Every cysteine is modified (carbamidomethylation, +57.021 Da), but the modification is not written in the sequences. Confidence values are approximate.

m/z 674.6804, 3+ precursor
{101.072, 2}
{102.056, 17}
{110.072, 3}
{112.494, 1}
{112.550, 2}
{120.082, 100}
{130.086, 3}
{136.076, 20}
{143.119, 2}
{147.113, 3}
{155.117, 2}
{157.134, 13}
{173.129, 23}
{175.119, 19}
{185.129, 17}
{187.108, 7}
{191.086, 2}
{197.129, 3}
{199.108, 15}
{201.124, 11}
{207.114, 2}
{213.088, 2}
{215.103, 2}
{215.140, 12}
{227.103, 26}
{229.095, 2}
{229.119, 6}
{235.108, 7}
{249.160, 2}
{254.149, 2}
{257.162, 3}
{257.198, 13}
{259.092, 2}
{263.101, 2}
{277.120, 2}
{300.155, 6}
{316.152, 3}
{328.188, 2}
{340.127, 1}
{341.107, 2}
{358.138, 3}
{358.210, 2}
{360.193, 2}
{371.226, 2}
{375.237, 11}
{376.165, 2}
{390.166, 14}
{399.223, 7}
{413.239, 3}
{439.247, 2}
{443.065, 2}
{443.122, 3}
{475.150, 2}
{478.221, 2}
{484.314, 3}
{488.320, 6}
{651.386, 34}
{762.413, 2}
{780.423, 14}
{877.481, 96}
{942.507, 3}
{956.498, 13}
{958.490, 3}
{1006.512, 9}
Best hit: IAIDVENNFEPEYITVR
Assignment confidence: firm, 99%
Other contenders: none
Mods: none | Theoretical neutral mass: 2021.0106 Da | Explained intensity: 85% | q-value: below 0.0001 | Source protein: DNA topoisomerase 1 (topA, A0AAE6ISX4) | Position in protein: 54-70 | Order taken from the database: I1-A2, I3-D4, V5-F9, T15-V16
Annotation: immonium F at 120.082; y7 at 877.481; y5 at 651.386; int. EP at 227.103; int. TV-CO at 173.129; immonium Y at 136.076; y1 at 175.119; immonium E at 102.056; b2 at 185.129; int. EP-CO at 199.108; y6 at 780.423; int. PEY at 390.166; a2 at 157.134; int. IT at 215.140; y3 at 375.237; int. TV at 201.124; y8 at 1006.512; int. AIDV at 399.223; int. DV-CO at 187.108; int. ID at 229.119; int. AID at 300.155; y4 at 488.320; b4 at 413.239; int. IT-H2O at 197.129; int. ENN at 358.138; y2-NH3 at 257.162; y7^2 at 439.247; int. FE at 277.120; y6-H2O at 762.413; int. IDV at 328.188; y3-NH3 at 358.210; int. NN at 229.095; int. NNF at 376.165; int. DV at 215.103; int. ENN-H2O at 340.127

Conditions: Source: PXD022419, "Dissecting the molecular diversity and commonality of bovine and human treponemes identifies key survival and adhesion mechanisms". Sample conditions: material: cell pellet. The proteins were cleaved with trypsin. Data were collected on Q Exactive.